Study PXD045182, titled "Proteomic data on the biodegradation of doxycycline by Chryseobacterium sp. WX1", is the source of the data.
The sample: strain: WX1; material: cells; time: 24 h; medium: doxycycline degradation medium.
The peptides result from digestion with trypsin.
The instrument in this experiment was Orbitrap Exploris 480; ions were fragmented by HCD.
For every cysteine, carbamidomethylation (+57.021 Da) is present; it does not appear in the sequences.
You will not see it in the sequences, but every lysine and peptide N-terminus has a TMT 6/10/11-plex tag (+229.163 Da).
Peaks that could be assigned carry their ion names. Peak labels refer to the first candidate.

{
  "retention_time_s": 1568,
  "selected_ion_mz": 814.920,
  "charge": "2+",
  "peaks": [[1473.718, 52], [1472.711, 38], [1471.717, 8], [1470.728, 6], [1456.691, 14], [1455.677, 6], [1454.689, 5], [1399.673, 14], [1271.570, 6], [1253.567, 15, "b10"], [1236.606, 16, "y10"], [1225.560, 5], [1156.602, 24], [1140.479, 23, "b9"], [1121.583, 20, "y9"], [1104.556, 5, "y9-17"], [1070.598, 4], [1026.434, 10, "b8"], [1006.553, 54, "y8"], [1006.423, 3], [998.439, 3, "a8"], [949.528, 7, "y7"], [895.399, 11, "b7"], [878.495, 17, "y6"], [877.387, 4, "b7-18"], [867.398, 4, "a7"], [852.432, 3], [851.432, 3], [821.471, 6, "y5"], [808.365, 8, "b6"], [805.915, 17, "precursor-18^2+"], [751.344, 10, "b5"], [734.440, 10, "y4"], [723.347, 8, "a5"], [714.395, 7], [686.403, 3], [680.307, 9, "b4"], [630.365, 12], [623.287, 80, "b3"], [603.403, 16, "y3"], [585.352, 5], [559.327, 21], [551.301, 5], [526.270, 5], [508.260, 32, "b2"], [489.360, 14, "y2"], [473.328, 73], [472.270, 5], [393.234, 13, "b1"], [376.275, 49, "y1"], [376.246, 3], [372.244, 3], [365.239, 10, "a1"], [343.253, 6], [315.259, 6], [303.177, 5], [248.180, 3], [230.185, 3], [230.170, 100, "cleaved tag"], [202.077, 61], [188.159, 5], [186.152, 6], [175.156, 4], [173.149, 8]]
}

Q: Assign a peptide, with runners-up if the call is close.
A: YDN(deam)GAGSMNLK (secure, 99%)

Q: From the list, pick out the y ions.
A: y1, y2, y3, y4, y5, y6, y7, y8, y9 and y10.